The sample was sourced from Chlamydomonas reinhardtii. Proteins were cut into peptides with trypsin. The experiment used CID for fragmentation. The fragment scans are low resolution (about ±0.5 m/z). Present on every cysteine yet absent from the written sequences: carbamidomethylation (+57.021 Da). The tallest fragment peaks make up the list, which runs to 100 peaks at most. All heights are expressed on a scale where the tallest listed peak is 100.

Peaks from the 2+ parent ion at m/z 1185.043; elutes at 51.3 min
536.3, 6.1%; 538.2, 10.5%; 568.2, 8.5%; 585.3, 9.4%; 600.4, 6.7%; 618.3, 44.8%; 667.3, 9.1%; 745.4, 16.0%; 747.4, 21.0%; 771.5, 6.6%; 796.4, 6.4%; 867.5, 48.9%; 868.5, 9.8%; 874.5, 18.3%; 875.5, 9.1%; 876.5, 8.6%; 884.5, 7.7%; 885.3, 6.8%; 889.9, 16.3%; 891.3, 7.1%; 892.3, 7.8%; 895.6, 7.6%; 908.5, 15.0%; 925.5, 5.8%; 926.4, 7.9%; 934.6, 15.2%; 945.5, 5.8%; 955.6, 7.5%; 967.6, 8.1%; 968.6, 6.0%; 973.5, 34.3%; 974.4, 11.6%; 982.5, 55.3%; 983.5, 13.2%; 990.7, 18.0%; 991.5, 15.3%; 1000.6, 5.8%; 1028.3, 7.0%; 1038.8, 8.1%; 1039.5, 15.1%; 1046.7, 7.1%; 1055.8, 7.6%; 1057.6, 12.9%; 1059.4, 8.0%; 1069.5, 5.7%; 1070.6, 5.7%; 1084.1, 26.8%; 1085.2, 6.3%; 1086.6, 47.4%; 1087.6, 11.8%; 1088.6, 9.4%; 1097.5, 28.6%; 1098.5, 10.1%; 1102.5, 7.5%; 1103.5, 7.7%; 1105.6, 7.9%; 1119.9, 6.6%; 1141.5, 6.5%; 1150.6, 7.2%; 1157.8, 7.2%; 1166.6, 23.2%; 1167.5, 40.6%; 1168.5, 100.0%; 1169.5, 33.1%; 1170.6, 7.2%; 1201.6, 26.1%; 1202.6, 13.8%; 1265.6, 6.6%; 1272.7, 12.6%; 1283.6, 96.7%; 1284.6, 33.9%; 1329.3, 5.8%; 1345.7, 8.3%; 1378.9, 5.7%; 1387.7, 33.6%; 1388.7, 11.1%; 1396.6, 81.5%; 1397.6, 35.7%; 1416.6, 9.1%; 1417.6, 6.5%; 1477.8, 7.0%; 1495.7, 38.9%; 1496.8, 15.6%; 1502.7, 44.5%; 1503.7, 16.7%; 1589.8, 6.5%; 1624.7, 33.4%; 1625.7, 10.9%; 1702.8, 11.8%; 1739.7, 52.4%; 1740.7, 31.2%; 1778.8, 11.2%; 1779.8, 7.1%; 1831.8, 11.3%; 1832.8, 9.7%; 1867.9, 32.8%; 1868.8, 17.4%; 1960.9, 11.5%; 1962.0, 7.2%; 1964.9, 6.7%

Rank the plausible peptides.
MAGEIKDEVIDADDSLEEDFK - secure

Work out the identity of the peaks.
538.2 is y4, 667.3 is y5, 745.4 is b7, 867.5 is y7, 868.5 is y7 13C, 874.5 is b8, 875.5 is b8 13C, 925.5 is y16-H2O++, 934.6 is y16++, 945.5 is a9, 955.6 is b9-H2O, 973.5 is b9, 974.4 is b9 13C, 982.5 is y8, 983.5 is y8 13C, 991.5 is y17++, 1069.5 is b10-NH3, 1084.1 is y19++, 1086.6 is b10, 1087.6 is b10 13C, 1097.5 is y9, 1098.5 is y9 13C, 1150.6 is y10-H2O, 1168.5 is y10, 1169.5 is y10 13C, 1201.6 is b11, 1202.6 is b11 13C, 1265.6 is y11-H2O, 1272.7 is b12, 1283.6 is y11, 1284.6 is y11 13C, 1387.7 is b13, 1388.7 is b13 13C, 1396.6 is y12, 1397.6 is y12 13C, 1477.8 is y13-H2O, 1495.7 is y13, 1496.8 is y13 13C, 1502.7 is b14, 1503.7 is b14 13C, 1589.8 is b15, 1624.7 is y14, 1625.7 is y14 13C, 1702.8 is b16, 1739.7 is y15, 1740.7 is y15 13C, 1831.8 is b17, 1832.8 is b17 13C, 1867.9 is y16, 1868.8 is y16 13C, 1960.9 is b18, 1962.0 is b18 13C

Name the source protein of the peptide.
ATP synthase subunit beta, mitochondrial (ATP2, P38482), residues 531 to 551.

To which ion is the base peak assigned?
m/z 1168.5 corresponds to y10, i.e. the last 10 residues (ADDSLEEDFK), charge 1+.

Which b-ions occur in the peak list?
b7, b8, b9, b10, b11, b12, b13, b14, b15, b16, b17 and b18.

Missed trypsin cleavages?
After K6; 1 in total.